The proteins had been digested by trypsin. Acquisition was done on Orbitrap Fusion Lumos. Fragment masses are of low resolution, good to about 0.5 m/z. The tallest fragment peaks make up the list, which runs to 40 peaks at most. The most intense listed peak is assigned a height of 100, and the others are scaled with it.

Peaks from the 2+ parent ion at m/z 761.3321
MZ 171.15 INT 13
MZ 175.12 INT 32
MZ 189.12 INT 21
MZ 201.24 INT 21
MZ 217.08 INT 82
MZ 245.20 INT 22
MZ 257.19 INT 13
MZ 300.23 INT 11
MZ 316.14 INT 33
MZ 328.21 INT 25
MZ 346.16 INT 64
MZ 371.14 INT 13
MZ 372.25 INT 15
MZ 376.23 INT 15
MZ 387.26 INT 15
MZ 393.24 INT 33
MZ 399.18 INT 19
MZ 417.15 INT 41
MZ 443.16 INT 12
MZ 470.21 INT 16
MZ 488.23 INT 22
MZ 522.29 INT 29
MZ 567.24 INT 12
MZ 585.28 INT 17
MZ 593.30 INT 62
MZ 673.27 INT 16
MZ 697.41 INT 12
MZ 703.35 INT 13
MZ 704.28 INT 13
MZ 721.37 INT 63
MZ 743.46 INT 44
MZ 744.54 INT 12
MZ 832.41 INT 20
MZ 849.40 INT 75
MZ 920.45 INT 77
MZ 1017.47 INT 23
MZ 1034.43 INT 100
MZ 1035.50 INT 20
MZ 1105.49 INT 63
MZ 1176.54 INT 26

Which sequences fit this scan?
TDEAANAQQAEW[+31.9898]R [fairly confident]

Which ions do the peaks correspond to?
y(1)	175.12
y(2)	393.24
y(3)	522.29
y(4)	593.30
y(5)	721.37
y(6)	849.40
y(7)	920.45
y(8)	1034.43
y(9)	1105.49
y(10)	1176.54
b(2)	217.08
b(3)	346.16
b(4)	417.15
b(5)	488.23
b(7)	673.27
y(2)-NH3	376.23
y(5)-H2O	703.35
y(5)-NH3	704.28
y(6)-NH3	832.41
y(8)-NH3	1017.47
b(3)-H2O	328.21
b(4)-H2O	399.18
b(5)-H2O	470.21
b(6)-NH3	585.28
a(2)	189.12
y(8) 13C	1035.50

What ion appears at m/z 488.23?
m/z 488.23 represents b(5), namely the first 5 residues (TDEAA), charge 1+.

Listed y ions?
y1, y2, y3, y4, y5, y6, y7, y8, y9 and y10.

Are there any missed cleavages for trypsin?
None were missed.